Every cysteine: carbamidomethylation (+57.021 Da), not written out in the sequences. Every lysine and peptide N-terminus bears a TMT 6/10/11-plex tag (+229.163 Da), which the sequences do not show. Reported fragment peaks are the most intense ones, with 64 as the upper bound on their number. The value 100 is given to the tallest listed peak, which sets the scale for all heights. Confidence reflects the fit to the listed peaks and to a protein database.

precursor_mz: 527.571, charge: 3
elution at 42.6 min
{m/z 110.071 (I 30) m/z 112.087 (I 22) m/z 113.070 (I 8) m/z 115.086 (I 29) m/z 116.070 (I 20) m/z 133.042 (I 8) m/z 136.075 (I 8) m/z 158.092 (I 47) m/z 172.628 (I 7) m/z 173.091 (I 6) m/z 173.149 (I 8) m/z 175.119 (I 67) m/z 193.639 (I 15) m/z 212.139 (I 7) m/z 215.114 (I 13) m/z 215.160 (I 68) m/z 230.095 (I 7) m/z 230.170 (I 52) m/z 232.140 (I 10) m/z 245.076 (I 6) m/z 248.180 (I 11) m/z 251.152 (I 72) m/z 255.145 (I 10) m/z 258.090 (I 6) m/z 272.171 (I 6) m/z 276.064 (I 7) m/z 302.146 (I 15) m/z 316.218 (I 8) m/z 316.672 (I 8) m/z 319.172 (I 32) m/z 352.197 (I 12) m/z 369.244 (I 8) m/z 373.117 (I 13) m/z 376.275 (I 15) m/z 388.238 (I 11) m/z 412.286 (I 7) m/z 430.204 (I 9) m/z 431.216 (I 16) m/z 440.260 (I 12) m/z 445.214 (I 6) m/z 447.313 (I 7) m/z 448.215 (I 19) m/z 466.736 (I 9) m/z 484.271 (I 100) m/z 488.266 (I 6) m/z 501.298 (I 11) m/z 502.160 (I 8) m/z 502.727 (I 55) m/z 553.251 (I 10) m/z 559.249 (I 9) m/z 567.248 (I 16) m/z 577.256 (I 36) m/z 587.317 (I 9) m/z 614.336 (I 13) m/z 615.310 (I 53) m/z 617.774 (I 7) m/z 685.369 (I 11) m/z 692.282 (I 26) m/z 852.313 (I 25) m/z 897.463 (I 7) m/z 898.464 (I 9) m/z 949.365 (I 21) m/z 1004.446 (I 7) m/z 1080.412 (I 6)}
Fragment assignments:
- y(1), 175.119
- y(2), 232.140
- y(3), 319.172
- y(4), 448.215
- y(5), 577.256
- y(6), 692.282
- y(7), 852.313
- y(8), 949.365
- y(9), 1080.412
- b(1) 2+, 193.639
- b(2), 501.298
- b(2) 2+, 251.152
- b(3) 2+, 316.672
- b(5) 2+, 445.214
- b(6), 1004.446
- b(6) 2+, 502.727
- b(7) 2+, 567.248
- y(1)-NH3, 158.092
- y(2)-NH3, 215.114
- y(3)-NH3, 302.146
- y(4)-H2O, 430.204
- y(5)-H2O, 559.249
- b(2)-NH3, 484.271
- b(3)-NH3, 615.310
- PC-CO internal, 230.095
- DE internal, 245.076
- PC internal, 258.090
- CD internal, 276.064
- PCD internal, 373.117
- PCDE internal, 502.160
- imm R-NH3, 112.087
- imm C(cam), 133.042
- cleaved tag, 230.170
Match: RDMPCDEESGR 99%
Modified residues: only the fixed ones | Bond coverage: 10 of 10 | Protein match: Laminin subunit beta-3 (LAMB3, Q13751) | Observed mass: 1579.691 Da | Order not fixed by the main ion series: none

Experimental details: Origin (species): Homo sapiens. Cells treated with JPH203 for 1 day; proteins digested, TMT-labelled, phosphopeptides enriched by immobilized metal affinity chromatography (IMAC) or whole proteome analysed; fractionated; LC-MS/MS on Q Exactive with MS2-based TMT quantitation. Conditions of this sample: strain: HuCCT1; material: biliary tract cancer cells; extract: whole proteome. The protease used was trypsin. Spectra were acquired on Q Exactive.